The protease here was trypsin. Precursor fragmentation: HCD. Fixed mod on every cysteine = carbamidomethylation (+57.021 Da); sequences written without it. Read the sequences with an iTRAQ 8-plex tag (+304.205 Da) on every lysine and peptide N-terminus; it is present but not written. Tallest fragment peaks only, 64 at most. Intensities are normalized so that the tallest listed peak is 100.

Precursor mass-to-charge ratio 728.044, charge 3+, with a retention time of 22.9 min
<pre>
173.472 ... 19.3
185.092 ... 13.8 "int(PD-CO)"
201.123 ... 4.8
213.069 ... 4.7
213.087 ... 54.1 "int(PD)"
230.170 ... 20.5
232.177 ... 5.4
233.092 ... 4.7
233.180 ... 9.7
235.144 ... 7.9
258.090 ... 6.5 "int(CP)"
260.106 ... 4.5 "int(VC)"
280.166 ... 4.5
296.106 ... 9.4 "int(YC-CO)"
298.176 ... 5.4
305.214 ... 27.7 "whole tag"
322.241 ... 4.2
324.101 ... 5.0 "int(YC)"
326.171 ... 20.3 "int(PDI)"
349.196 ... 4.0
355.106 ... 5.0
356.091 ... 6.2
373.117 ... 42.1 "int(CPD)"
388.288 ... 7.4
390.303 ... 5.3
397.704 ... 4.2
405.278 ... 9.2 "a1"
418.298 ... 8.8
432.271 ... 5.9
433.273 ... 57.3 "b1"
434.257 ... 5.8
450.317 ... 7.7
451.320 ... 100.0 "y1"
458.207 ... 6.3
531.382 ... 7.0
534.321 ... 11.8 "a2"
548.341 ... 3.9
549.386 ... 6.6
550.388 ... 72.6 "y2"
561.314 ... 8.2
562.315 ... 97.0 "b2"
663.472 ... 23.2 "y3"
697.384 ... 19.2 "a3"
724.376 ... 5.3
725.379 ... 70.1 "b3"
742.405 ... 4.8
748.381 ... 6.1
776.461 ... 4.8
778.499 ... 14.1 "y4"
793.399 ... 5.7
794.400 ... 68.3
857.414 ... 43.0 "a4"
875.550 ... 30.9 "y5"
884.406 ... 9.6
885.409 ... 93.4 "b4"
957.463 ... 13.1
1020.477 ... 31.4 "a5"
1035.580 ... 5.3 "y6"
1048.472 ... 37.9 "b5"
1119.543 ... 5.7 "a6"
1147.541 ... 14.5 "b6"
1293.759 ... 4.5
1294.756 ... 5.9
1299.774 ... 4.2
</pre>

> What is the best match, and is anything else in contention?
QEYCYVCPDIVK, very strong, 99%